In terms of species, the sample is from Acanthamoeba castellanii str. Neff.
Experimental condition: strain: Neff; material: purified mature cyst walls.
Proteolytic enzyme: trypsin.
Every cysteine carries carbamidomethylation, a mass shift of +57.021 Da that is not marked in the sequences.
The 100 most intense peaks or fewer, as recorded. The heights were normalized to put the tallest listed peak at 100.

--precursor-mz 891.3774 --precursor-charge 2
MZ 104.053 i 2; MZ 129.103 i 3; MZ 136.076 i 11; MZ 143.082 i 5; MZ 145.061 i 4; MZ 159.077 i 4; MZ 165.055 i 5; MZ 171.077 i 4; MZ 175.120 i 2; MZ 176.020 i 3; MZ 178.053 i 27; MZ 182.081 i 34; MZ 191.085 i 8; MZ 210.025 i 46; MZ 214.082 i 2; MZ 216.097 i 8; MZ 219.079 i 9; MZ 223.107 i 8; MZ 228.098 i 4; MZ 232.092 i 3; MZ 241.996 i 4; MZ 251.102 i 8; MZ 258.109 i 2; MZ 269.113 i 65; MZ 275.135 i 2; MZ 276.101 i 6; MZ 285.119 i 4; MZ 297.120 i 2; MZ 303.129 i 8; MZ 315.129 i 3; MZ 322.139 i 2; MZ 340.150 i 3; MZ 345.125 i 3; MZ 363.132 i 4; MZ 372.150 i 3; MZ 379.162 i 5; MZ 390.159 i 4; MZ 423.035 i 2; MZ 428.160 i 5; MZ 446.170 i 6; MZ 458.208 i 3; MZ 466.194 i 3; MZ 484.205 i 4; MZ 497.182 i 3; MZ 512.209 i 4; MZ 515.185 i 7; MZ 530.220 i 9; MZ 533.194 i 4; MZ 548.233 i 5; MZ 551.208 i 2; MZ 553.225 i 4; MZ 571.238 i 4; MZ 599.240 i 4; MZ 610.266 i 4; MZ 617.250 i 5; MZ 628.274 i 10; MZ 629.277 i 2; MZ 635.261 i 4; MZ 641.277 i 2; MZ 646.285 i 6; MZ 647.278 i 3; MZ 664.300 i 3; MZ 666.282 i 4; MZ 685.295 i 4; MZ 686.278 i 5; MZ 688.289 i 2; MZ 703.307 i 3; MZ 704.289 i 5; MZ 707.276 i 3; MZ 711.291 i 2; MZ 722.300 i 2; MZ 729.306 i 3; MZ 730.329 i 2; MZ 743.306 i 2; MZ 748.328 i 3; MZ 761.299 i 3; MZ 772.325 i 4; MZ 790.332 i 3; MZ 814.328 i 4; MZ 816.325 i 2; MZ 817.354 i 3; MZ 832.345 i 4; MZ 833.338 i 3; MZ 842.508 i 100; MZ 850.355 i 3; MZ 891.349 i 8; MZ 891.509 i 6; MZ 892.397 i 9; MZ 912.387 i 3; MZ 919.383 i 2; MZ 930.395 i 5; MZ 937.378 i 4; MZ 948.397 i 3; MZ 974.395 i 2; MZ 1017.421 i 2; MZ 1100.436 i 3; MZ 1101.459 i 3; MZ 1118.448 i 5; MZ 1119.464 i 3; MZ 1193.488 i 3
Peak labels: 104.05 is imm. M | 136.08 is imm. Y | 182.08 is y1 | 191.09 is a2 | 214.08 is int(SSG-H2O) | 216.10 is int(SGA) | 219.08 is b2 | 232.09 is int(SSG) | 251.10 is y2-H2O | 269.11 is y2 | 276.10 is b3 | 303.13 is int(GSGT) | 322.14 is y3-H2O | 340.15 is y3 | 345.13 is b4-H2O | 363.13 is b4 | 379.16 is y4-H2O | 446.17 is b5-H2O | 466.19 is y5-H2O | 484.21 is y5 | 533.19 is b6-H2O | 551.21 is b6 | 553.23 is y6-H2O | 571.24 is y6 | 646.29 is b7-H2O | 664.30 is b7 | 703.31 is b8-H2O | 711.29 is y8-H2O | 729.31 is y8 | 790.33 is b9-H2O | 816.33 is y9 | 948.40 is b11-H2O | 974.40 is y11 | 1100.44 is y13-H2O | 1118.45 is y13 | 1193.49 is b14-H2O
Possible sequences: {"SMGSTSLGSGTSGTSSGASY": "confident"}
PTMs: none
Elemental formula: C69H112N20O33S
Monoisotopic mass: 1780.7421 Da
Explained intensity: 37%
Backbone bonds with an ion: 13 of 19
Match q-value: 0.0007
Protein match: Uncharacterized protein (ACA1_142840, L8HBI7)
Location: 433-452
Order not fixed by the main ion series: S1-M2, T5-S6, G8-S9, G10-T11, G13-T14, S16-G17